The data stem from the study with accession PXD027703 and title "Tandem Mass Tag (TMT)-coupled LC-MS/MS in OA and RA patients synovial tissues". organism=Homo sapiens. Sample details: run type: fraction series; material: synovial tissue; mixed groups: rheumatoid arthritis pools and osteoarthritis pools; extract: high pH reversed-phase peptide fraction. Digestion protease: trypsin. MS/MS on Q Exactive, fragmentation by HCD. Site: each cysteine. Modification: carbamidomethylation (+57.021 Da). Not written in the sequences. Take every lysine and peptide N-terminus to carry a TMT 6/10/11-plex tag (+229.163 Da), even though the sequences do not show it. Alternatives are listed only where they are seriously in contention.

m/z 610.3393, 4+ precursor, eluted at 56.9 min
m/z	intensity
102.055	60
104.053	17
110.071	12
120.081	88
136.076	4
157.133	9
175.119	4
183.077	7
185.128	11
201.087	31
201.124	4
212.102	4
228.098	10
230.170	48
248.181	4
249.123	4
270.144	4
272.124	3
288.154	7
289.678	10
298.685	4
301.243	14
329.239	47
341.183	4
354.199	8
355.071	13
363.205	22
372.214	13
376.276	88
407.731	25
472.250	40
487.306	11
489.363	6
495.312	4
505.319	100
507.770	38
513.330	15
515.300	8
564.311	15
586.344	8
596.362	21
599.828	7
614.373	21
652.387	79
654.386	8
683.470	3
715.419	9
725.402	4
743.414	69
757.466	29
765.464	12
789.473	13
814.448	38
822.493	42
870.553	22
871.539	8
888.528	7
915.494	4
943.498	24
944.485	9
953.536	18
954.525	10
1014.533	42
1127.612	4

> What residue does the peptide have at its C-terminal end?
K (lysine).

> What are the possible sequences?
VPSTEAEALASSLMGLFEK
How sure: firm, 99%
Next best: n/a

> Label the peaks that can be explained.
immonium E = 102.055 | immonium M = 104.053 | immonium F = 120.081 | AL-CO internal = 157.133 | EA-H2O internal = 183.077 | AL internal = 185.128 | EA internal = 201.087 | SL internal = 201.124 | tag ion = 230.170 | SSL-H2O internal = 270.144 | AEA internal = 272.124 | SSL internal = 288.154 | a1 = 301.243 | b1 = 329.239 | y1 = 376.276 | y2-H2O = 487.306 | b3-H2O = 495.312 | y2 = 505.319 | b4-H2O = 596.362 | b4 = 614.373 | y3 = 652.387 | a5 = 715.419 | b5-H2O = 725.402 | b5 = 743.414 | b6 = 814.448 | y5 = 822.493 | a7 = 915.494 | b7 = 943.498 | y6 = 953.536 | b8 = 1014.533 | b9 = 1127.612

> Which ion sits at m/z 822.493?
Assignment for m/z 822.493: y5, i.e. the last 5 residues (GLFEK), charge 1+.